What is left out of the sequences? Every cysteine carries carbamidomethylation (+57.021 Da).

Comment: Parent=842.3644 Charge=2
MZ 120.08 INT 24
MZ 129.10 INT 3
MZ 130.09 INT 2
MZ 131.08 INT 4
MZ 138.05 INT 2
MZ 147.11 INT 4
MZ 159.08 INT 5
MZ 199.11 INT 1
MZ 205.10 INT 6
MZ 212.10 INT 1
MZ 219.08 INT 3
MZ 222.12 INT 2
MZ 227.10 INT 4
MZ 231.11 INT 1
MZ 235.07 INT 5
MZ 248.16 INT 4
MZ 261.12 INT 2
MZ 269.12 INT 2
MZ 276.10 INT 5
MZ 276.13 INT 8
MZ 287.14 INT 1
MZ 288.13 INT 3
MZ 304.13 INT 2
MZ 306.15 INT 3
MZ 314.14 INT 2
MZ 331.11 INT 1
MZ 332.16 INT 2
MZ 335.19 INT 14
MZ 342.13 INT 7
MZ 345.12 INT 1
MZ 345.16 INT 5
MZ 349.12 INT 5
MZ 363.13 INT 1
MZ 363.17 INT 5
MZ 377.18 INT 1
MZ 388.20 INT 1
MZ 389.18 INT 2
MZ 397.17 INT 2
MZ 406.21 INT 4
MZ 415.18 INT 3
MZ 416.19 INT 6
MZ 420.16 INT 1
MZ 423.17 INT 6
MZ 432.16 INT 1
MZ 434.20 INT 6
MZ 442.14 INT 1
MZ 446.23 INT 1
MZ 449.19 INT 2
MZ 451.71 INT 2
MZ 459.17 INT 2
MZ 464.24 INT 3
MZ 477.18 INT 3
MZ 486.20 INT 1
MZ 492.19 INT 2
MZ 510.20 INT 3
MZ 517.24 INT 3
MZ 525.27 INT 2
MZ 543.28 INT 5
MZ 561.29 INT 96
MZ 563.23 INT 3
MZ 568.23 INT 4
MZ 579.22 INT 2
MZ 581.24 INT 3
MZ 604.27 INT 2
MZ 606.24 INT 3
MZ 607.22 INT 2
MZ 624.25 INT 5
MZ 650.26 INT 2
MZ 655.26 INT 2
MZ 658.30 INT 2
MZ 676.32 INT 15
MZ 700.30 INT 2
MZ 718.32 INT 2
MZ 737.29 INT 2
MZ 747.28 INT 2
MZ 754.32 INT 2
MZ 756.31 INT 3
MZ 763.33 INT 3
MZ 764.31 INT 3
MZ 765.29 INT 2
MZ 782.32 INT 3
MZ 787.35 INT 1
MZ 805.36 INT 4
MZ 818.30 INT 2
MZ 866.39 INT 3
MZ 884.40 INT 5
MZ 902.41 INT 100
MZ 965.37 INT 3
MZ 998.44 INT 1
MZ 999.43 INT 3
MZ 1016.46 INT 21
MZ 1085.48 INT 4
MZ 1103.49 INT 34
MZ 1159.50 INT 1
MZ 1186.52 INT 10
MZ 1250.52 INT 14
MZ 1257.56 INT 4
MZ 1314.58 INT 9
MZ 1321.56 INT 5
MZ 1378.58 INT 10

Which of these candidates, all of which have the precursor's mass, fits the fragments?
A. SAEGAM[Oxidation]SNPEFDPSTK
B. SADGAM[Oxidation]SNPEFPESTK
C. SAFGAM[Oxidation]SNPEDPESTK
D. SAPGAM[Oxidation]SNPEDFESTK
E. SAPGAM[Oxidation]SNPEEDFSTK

C; SAFGAM[Oxidation]SNPEDPESTK. Compare the matched b and y ions: 9 for A, 7 for B, 21 for C, 6 for D and 5 for E.

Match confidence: 0.99
What each peak is: 902.41 y8, 561.29 y5, 1103.49 y10, 120.08 imm. F, 1016.46 y9, 676.32 y6, 335.19 y3, 1250.52 y11, 1378.58 y13, 1186.52 y11-CH4SO, 1314.58 y13-CH4SO, 276.13 int. AFG, 342.13 int. PED, 423.17 int. FGAM[Oxidation], 434.20 b5, 416.19 b5-H2O, 205.10 int. FG, 543.28 y5-H2O, 345.16 b4-H2O, 884.40 y8-H2O, 159.08 b2, 235.07 int. M[Oxidation]S, 363.17 b4, 1321.56 y12, 349.12 int. M[Oxidation]SN, 276.10 int. GAM[Oxidation], 805.36 y7, 147.11 y1, 248.16 y2, 227.10 int. PE, 1257.56 y12-CH4SO, 568.23 int. PEDPE, 406.21 a5, 131.08 a2, 1085.48 y10-H2O, 999.43 y9-NH3, 129.10 y1-H2O, 288.13 b3-H2O, 764.31 b8-H2O, 763.33 y14++, 581.24 b6, 306.15 b3, 782.32 b8, 517.24 b6-CH4SO, 219.08 int. AM[Oxidation], 415.18 int. PEST, 563.23 b6-H2O, 464.24 y4, 650.26 b7-H2O, 314.14 int. PES, 655.26 int. PEDPES, 451.71 y8++, 718.32 b8-CH4SO, 130.09 y1-NH3, 754.32 y14-H2O++, 658.30 y6-H2O, 765.29 b8-NH3, 604.27 b7-CH4SO, 420.16 int. AM[Oxidation]SN, 199.11 int. PE-CO, 446.23 y4-H2O, 998.44 y9-H2O, 363.13 int. GAM[Oxidation]S, 787.35 y7-H2O, 212.10 int. NP, 331.11 int. M[Oxidation]SN-H2O